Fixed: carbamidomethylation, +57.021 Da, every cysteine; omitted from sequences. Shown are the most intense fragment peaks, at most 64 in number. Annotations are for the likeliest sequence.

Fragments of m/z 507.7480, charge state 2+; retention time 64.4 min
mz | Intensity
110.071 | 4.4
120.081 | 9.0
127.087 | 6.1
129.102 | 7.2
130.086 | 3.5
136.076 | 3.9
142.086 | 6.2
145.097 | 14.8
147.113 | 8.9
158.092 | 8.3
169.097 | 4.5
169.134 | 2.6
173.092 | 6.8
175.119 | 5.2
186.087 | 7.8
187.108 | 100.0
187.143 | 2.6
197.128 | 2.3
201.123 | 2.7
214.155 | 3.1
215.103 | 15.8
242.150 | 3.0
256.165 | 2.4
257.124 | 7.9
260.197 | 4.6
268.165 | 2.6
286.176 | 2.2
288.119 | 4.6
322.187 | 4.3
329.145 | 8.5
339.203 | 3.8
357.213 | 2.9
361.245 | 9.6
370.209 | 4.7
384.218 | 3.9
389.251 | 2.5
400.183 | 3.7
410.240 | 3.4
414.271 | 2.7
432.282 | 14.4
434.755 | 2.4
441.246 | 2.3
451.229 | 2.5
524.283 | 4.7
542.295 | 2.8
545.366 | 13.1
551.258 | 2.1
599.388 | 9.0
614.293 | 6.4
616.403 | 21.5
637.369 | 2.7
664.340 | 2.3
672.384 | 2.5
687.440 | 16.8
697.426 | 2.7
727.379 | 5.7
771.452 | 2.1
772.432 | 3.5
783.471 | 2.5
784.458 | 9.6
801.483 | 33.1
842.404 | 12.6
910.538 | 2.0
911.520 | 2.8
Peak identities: a2 (145.097), y6 (842.404), immonium F (120.081), y1-NH3 (158.092), b2 (173.092), y4 (614.293), y5 (727.379), y1 (175.119), b3 (288.119), y2 (322.187), immonium Y (136.076), y3 (451.229)
Suggested sequence: TADLYEFR 99%
Modified residues: none
Elemental formula: C46H67N11O15
Theoretical neutral mass: 1013.4818 Da
Explained intensity: 17%
Cleavages seen: 6 of 7
Protein match: Cone cGMP-specific 3',5'-cyclic phosphodiesterase subunit alpha' (PDE6C, P16586)
Taxon: Bos taurus
Neutral mass: 1013.481 Da

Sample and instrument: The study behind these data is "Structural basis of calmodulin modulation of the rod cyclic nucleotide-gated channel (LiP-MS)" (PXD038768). Sample source (organism): Bos taurus. Sample conditions: material: rod outer segment membranes. Digestion enzyme: trypsin. Spectra were recorded on Orbitrap Exploris 480 using HCD fragmentation.